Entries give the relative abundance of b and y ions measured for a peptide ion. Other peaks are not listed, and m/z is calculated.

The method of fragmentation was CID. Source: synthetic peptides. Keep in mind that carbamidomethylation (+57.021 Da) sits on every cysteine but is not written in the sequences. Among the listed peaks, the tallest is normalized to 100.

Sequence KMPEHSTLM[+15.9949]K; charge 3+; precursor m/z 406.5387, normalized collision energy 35
(147.113 : 2) y1
(179.101 : 1) b3^2+
(260.143 : 2) b2
(294.148 : 1) y2
(298.160 : 7) y5^2+
(312.152 : 22) b5^2+
(355.668 : 9) b6^2+
(366.689 : 5) y6^2+
(407.232 : 1) y3
(431.210 : 3) y7^2+
(462.734 : 5) b8^2+
(479.737 : 69) y8^2+
(486.238 : 3) b4
(508.280 : 11) y4
(536.252 : 16) b9^2+
(545.257 : 100) y9^2+
(595.312 : 22) y5
(623.297 : 2) b5
(732.371 : 2) y6
(861.413 : 1) y7
(924.461 : 1) b8
(958.466 : 1) y8

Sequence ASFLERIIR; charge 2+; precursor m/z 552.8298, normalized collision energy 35
(159.076 : 1) b2
(175.119 : 35) y1
(279.198 : 52) y4^2+
(288.203 : 41) y2
(306.145 : 8) b3
(343.719 : 2) y5^2+
(352.690 : 1) b6^2+
(400.261 : 7) y6^2+
(401.287 : 29) y3
(409.232 : 1) b7^2+
(419.229 : 4) b4
(465.774 : 25) b8^2+
(473.795 : 18) y7^2+
(517.311 : 11) y8^2+
(548.271 : 1) b5
(557.388 : 5) y4
(686.431 : 9) y5
(704.373 : 17) b6
(799.515 : 5) y6
(817.457 : 25) b7
(930.541 : 100) b8
(946.583 : 1) y7
(1033.615 : 1) y8

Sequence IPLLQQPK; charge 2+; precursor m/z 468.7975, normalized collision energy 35
(147.113 : 1) y1
(211.144 : 6) b2
(244.166 : 2) y2
(250.645 : 1) y4^2+
(307.187 : 1) y5^2+
(324.228 : 4) b3
(363.729 : 3) y6^2+
(372.224 : 1) y3
(412.255 : 100) y7^2+
(437.312 : 2) b4
(500.283 : 7) y4
(565.371 : 1) b5
(613.367 : 12) y5
(693.429 : 2) b6
(726.451 : 19) y6
(790.482 : 1) b7
(823.504 : 9) y7

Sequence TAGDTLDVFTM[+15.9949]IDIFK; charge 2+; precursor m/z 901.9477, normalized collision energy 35
(294.181 : 9) y2
(345.140 : 7) b4
(407.265 : 5) y3
(446.188 : 6) b5
(522.292 : 16) y4
(559.272 : 11) b6
(565.302 : 1) y9^2+
(635.376 : 9) y5
(674.299 : 24) b7
(679.357 : 2) y11^2+
(729.881 : 6) y12^2+
(773.368 : 36) b8
(782.412 : 21) y6
(787.395 : 6) y13^2+
(815.905 : 17) y14^2+
(851.424 : 2) y15^2+
(883.459 : 62) y7
(920.436 : 17) b9
(1021.484 : 6) b10
(1030.528 : 100) y8
(1129.596 : 37) y9
(1168.519 : 5) b11
(1244.623 : 49) y10
(1281.603 : 9) b12
(1357.707 : 15) y11
(1396.630 : 9) b13
(1458.755 : 9) y12
(1509.714 : 14) b14
(1573.782 : 1) y13
(1630.803 : 4) y14
(1656.783 : 5) b15

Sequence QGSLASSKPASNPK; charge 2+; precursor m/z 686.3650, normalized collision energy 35
(186.087 : 1) b2
(244.166 : 13) y2
(273.119 : 3) b3
(358.208 : 6) y3
(371.216 : 1) y7^2+
(380.203 : 1) b8^2+
(386.203 : 2) b4
(414.732 : 1) y8^2+
(445.241 : 5) y4
(457.241 : 4) b5
(458.248 : 5) y9^2+
(464.248 : 1) b10^2+
(493.767 : 7) y10^2+
(516.278 : 3) y5
(544.273 : 3) b6
(550.309 : 10) y11^2+
(564.786 : 1) b12^2+
(593.825 : 17) y12^2+
(613.312 : 100) b13^2+
(613.330 : 100) y6
(622.336 : 9) y13^2+
(631.305 : 3) b7
(741.425 : 28) y7
(759.400 : 9) b8
(828.457 : 31) y8
(856.452 : 2) b9
(915.489 : 78) y9
(927.489 : 2) b10
(986.527 : 37) y10
(1014.521 : 2) b11
(1099.611 : 7) y11
(1128.564 : 13) b12
(1186.643 : 3) y12
(1225.617 : 1) b13
(1243.664 : 1) y13

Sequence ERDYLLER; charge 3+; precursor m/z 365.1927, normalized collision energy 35
(143.579 : 1) b2^2+
(152.584 : 1) y2^2+
(175.119 : 3) y1
(201.093 : 36) b3^2+
(209.126 : 25) y3^2+
(265.668 : 7) y4^2+
(282.624 : 3) b4^2+
(286.151 : 3) b2
(304.162 : 41) y2
(339.166 : 46) b5^2+
(347.200 : 6) y5^2+
(395.708 : 19) b6^2+
(401.178 : 1) b3
(404.714 : 1) y6^2+
(417.246 : 100) y3
(460.230 : 2) b7^2+
(530.330 : 4) y4
(564.241 : 19) b4
(677.325 : 13) b5
(693.393 : 1) y5
(790.409 : 1) b6

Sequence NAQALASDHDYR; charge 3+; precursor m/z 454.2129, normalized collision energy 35
(175.119 : 1) y1
(186.087 : 11) b2
(227.108 : 1) y3^2+
(295.638 : 3) y4^2+
(314.146 : 10) b3
(338.182 : 15) y2
(353.151 : 2) y5^2+
(385.183 : 5) b4
(396.667 : 7) y6^2+
(432.186 : 26) y7^2+
(454.715 : 1) b9^2+
(488.728 : 16) y8^2+
(498.267 : 2) b5
(512.228 : 5) b10^2+
(524.246 : 37) y9^2+
(569.304 : 33) b6
(588.276 : 100) y10^2+
(590.268 : 4) y4
(593.760 : 2) b11^2+
(623.794 : 20) y11^2+
(656.336 : 1) b7
(705.295 : 1) y5
(771.363 : 1) b8
(792.327 : 1) y6
(863.364 : 1) y7
(908.422 : 1) b9
(976.448 : 1) y8

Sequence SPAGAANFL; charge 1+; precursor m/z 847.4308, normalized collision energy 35
(256.129 : 1) b3
(279.170 : 3) y2
(313.151 : 2) b4
(384.188 : 19) b5
(393.213 : 3) y3
(455.225 : 32) b6
(464.250 : 4) y4
(535.287 : 5) y5
(569.268 : 38) b7
(592.309 : 17) y6
(663.346 : 18) y7
(716.336 : 100) b8
(760.399 : 6) y8

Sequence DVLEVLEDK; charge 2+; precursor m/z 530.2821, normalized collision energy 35
(215.103 : 31) b2
(262.140 : 7) y2
(302.171 : 1) y5^2+
(328.187 : 12) b3
(391.182 : 21) y3
(423.234 : 21) y7^2+
(457.229 : 18) b4
(472.769 : 2) y8^2+
(504.266 : 21) y4
(556.298 : 15) b5
(603.335 : 25) y5
(669.382 : 20) b6
(732.377 : 38) y6
(798.424 : 10) b7
(845.461 : 100) y7
(913.451 : 3) b8

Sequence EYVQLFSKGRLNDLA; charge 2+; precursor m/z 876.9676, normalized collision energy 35
(293.113 : 4) b2
(318.166 : 1) y3
(392.182 : 2) b3
(432.209 : 1) y4
(443.759 : 1) y8^2+
(487.275 : 1) y9^2+
(498.263 : 1) b8^2+
(520.240 : 3) b4
(526.774 : 1) b9^2+
(545.293 : 1) y5
(560.809 : 1) y10^2+
(617.351 : 4) y11^2+
(633.324 : 9) b5
(661.367 : 3) b11^2+
(681.380 : 12) y12^2+
(701.394 : 7) y6
(718.388 : 11) b12^2+
(730.915 : 23) y13^2+
(758.416 : 40) y7
(775.902 : 100) b13^2+
(780.393 : 9) b6
(812.446 : 16) y14^2+
(832.444 : 29) b14^2+
(886.510 : 12) y8
(973.543 : 41) y9
(995.520 : 2) b8
(1052.541 : 3) b9
(1120.611 : 43) y10
(1208.642 : 7) b10
(1233.695 : 19) y11
(1321.726 : 3) b11
(1361.754 : 8) y12
(1435.769 : 1) b12
(1460.822 : 2) y13
(1550.796 : 1) b13

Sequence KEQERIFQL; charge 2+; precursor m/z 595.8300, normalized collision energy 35
(258.127 : 8) b4^2+
(258.145 : 8) b2
(260.160 : 10) y2
(336.177 : 2) b5^2+
(386.203 : 2) b3
(392.719 : 3) b6^2+
(407.229 : 8) y3
(466.253 : 16) b7^2+
(467.261 : 1) y7^2+
(515.246 : 5) b4
(520.313 : 2) y4
(530.283 : 100) b8^2+
(671.347 : 17) b5
(676.414 : 25) y5
(784.431 : 32) b6
(805.457 : 20) y6
(931.500 : 55) b7
(933.515 : 65) y7
(1059.558 : 2) b8
(1062.558 : 83) y8

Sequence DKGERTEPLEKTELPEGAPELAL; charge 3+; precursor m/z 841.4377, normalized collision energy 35
(244.129 : 1) b2
(293.651 : 1) b5^2+
(301.151 : 1) b3
(316.223 : 2) y3
(344.175 : 1) b6^2+
(408.696 : 1) b7^2+
(430.193 : 1) b4
(445.266 : 1) y4
(457.222 : 1) b8^2+
(513.764 : 2) b9^2+
(542.318 : 27) y5
(578.286 : 4) b10^2+
(586.294 : 1) b5
(613.356 : 3) y6
(642.333 : 4) b11^2+
(670.377 : 4) y7
(684.374 : 2) y13^2+
(687.342 : 2) b6
(692.857 : 3) b12^2+
(748.896 : 2) y14^2+
(757.378 : 13) b13^2+
(805.438 : 6) y15^2+
(813.920 : 48) b14^2+
(816.385 : 6) b7
(853.964 : 1) y16^2+
(862.447 : 2) b15^2+
(896.472 : 31) y9
(913.437 : 1) b8
(918.485 : 2) y17^2+
(926.968 : 12) b16^2+
(955.479 : 10) b17^2+
(990.997 : 100) b18^2+
(1009.556 : 6) y10
(1026.521 : 11) b9
(1039.524 : 5) b19^2+
(1047.060 : 2) y19^2+
(1104.045 : 33) b20^2+
(1111.581 : 1) y20^2+
(1138.599 : 4) y11
(1140.092 : 12) y21^2+
(1155.564 : 4) b10
(1160.587 : 82) b21^2+
(1239.647 : 2) y12
(1283.659 : 1) b11
(1367.742 : 1) y13
(1384.707 : 1) b12
(1496.784 : 1) y14
(1513.749 : 1) b13
(1609.868 : 1) y15
(1626.833 : 1) b14
(1706.921 : 1) y16
(1723.886 : 1) b15

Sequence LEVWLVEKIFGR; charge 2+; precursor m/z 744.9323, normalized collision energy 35
(232.140 : 4) y2
(243.134 : 19) b2
(342.202 : 13) b3
(375.219 : 1) y6^2+
(379.209 : 20) y3
(424.753 : 3) y7^2+
(481.295 : 10) y8^2+
(492.293 : 33) y4
(499.289 : 1) b8^2+
(528.282 : 22) b4
(574.335 : 29) y9^2+
(620.388 : 54) y5
(623.869 : 98) y10^2+
(629.366 : 1) b10^2+
(641.366 : 18) b5
(688.390 : 15) y11^2+
(740.434 : 1) b6
(749.430 : 23) y6
(848.499 : 100) y7
(869.477 : 10) b7
(961.583 : 65) y8
(997.572 : 3) b8
(1110.656 : 12) b9
(1147.662 : 33) y9
(1246.731 : 10) y10
(1257.724 : 5) b10
(1314.746 : 2) b11
(1375.773 : 1) y11